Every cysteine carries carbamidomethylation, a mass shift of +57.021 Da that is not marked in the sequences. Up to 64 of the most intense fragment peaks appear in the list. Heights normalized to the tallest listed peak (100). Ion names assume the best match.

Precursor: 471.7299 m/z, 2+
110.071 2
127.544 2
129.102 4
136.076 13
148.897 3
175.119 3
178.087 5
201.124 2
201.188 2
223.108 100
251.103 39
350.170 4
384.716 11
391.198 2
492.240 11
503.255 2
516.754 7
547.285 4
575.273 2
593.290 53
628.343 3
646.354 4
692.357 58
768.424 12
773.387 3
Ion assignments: 175.119 y1, 391.198 y3, 492.240 y4, 593.290 y5, 692.357 y6, 251.103 b2, 350.170 b3, 575.273 y5-18, 223.108 a2, 201.124 internal-VT, 136.076 imm Y
Shortlist:
  SYVTTS[+27.9949]TR [75%]
  SYVTTST[+27.9949]R [10%]
The site of the modification is ambiguous.
From protein: Vimentin (VIM, P08670)
Organism: Homo sapiens
Neutral mass: 941.445 Da

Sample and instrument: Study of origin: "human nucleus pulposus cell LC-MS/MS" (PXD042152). The origin of the sample is Homo sapiens. Recorded for this sample: material: nucleus pulposus cells; treatment: control IgG pull-down; extract: co-immunoprecipitate, SDS-PAGE in-gel digest. Protease used: trypsin. Instrument and fragmentation method: Q Exactive, HCD.